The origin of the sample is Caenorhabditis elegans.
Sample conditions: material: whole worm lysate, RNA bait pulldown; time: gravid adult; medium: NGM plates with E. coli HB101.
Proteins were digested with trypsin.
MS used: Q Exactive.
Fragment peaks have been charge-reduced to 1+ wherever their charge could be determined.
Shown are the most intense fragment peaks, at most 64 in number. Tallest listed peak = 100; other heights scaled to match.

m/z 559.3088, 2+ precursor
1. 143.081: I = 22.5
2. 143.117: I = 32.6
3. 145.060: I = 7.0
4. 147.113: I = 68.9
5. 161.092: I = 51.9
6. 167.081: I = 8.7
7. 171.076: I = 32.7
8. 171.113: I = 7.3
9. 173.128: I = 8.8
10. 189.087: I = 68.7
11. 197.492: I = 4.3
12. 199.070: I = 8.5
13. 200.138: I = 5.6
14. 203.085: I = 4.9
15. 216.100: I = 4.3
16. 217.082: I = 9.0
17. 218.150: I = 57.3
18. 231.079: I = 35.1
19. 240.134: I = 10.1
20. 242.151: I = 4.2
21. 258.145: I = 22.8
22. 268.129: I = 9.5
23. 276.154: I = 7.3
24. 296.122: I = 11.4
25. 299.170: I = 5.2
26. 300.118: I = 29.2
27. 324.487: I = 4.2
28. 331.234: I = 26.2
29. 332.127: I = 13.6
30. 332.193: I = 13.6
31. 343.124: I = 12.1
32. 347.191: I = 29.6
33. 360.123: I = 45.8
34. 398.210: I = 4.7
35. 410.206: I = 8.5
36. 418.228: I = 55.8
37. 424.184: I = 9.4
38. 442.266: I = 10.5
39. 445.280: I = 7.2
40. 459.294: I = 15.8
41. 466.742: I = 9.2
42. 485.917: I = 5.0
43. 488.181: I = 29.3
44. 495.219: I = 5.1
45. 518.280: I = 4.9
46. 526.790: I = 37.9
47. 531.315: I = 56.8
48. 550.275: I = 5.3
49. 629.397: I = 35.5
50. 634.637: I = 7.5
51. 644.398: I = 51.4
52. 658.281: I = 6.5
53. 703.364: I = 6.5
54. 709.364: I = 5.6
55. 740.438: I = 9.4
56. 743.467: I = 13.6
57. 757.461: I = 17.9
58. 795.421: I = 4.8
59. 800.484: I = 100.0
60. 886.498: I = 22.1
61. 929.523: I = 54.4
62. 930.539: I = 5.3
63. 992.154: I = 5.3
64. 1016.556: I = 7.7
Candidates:
- TSEGVLLAAEK - confident, 99%
Modifications: none
Formula: C48H84N12O18
Calculated monoisotopic mass: 1116.6027 Da
Backbone bonds with an ion: 10 of 10
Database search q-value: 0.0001
Taxon: Caenorhabditis elegans
Neutral mass: 1116.603 Da
Order taken from the database: none
Fragment assignments: 143.081 int(AA), 147.113 y1, 161.092 a2, 171.076 b2-H2O, 189.087 b2, 199.070 int(SE-H2O), 217.082 int(SE), 258.145 y2-H2O, 276.154 y2, 300.118 b3-H2O, 347.191 y3, 418.228 y4, 531.315 y5, 644.398 y6, 743.467 y7, 800.484 y8, 929.523 y9, 1016.556 y10